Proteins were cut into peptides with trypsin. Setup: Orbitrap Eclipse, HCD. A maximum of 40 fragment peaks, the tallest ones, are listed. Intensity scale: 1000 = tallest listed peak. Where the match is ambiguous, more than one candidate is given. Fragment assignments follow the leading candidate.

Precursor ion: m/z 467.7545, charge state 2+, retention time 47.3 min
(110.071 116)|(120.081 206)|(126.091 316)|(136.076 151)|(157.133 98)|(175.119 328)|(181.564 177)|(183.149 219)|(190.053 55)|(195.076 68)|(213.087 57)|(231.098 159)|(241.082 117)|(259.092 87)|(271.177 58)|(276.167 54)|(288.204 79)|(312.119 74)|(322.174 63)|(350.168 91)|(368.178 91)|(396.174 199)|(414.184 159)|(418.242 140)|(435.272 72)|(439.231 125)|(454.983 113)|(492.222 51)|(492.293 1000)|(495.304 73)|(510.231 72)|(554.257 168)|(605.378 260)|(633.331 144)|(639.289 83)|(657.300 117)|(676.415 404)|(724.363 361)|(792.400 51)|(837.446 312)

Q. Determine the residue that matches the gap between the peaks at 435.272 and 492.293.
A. Measured gap 57.021 versus residue mass 57.021: a match to glycine (G).

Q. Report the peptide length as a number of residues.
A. The peptide is 8 residues long.

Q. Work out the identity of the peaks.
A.
| m/z | ion |
|---|---|
| 120.081 | imm. F |
| 175.119 | y1 |
| 231.098 | a2 |
| 241.082 | b2-18 |
| 259.092 | b2 |
| 271.177 | y2-17 |
| 288.204 | y2 |
| 312.119 | b3-18 |
| 418.242 | y3-17 |
| 435.272 | y3 |
| 492.293 | y4 |
| 605.378 | y5 |
| 676.415 | y6 |

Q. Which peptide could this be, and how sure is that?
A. EEAIGFIR
Confidence: 99%

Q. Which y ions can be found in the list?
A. y1, y2, y3, y4, y5 and y6.

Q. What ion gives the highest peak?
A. m/z 492.293 is labelled y4, which refers to the last 4 residues (GFIR), charge 1+.

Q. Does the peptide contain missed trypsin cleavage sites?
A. It has none.